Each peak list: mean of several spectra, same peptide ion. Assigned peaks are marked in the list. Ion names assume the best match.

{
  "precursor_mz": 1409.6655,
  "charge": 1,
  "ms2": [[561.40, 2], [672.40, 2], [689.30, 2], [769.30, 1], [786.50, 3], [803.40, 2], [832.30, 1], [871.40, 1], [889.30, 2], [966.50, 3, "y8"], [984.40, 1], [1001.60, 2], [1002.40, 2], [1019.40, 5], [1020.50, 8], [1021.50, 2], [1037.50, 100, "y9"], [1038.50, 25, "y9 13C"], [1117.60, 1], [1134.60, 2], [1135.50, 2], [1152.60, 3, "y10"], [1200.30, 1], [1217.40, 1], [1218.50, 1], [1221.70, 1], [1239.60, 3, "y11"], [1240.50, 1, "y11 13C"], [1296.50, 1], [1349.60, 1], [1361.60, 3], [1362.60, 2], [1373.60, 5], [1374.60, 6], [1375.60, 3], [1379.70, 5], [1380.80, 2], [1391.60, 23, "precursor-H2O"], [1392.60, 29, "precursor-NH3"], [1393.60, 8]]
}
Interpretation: IGSDAYNQGLSER
P(correct): 99%
Modifications: none; Formula: C58H92N18O23; Bond coverage: 4 of 12; Order not fixed by the main ion series: I1-G2, Y6-R13

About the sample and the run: Origin (species): Escherichia coli. Fragmentation used: CID. The fragment scans are low resolution (about ±0.5 m/z).